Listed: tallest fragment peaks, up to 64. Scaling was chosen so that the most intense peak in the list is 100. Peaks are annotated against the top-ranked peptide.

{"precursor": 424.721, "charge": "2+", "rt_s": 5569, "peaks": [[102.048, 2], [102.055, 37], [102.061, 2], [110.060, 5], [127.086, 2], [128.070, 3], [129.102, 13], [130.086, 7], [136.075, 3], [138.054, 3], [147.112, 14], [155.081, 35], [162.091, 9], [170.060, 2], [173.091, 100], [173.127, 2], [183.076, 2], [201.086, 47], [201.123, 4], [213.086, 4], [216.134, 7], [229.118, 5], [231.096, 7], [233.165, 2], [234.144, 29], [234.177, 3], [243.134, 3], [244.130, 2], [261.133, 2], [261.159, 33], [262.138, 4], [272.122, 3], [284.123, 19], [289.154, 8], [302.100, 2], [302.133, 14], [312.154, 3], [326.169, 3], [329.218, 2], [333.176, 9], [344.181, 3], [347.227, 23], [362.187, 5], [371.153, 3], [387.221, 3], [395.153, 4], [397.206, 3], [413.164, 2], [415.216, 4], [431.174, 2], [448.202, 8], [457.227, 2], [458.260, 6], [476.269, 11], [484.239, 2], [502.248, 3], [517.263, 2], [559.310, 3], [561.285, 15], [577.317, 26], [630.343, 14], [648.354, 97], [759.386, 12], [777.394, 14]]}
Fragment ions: imm E (102.055), y1-H2O+ (129.102), y1-NH3+ (130.086), y1+ (147.112), a2+ (173.091), int LS-CO (173.127), b2-H2O+ (183.076), b2+ (201.086), int LS (201.123), int TE-H2O (213.086), y2-H2O+ (216.134), int TE (231.096), y2+ (234.144), int EL (243.134), a3+ (244.130), b3+ (272.122), int EAT-H2O (284.123), int EAT (302.133), int TEL-H2O (326.169), y3-H2O+ (329.218), int TEL (344.181), y3+ (347.227), int ATEL (415.216), int EATE (431.174), y4-H2O+ (458.260), y4+ (476.269), y5-H2O+ (559.310), y5+ (577.317), y6-H2O+ (630.343), y6+ (648.354), y7-H2O+ (759.386), y7+ (777.394)
ID: AEATELSK
Probability correct: 99%
Chemical formula: C35H61N9O15 | Bond coverage: 7 of 7 | From protein: HU family DNA-binding protein (GXM18_22690, A0ABX6JHC0) | Location: 11-18 | Neutral mass: 847.427 Da | Cleavage: one end was not made by the enzyme | Order not shown by the fragments: none

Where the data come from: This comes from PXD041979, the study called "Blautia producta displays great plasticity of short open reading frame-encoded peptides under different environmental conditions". In terms of species, the sample is from Blautia producta ATCC 27340 = DSM 2950. The sample: strain: DSM 2950; genome: CP039126; material: cells; time: exponential phase; medium: YCFA; extract: low-molecular-weight fraction, basic depletion (ACN/TEAB). Protease: trypsin. These are HCD spectra.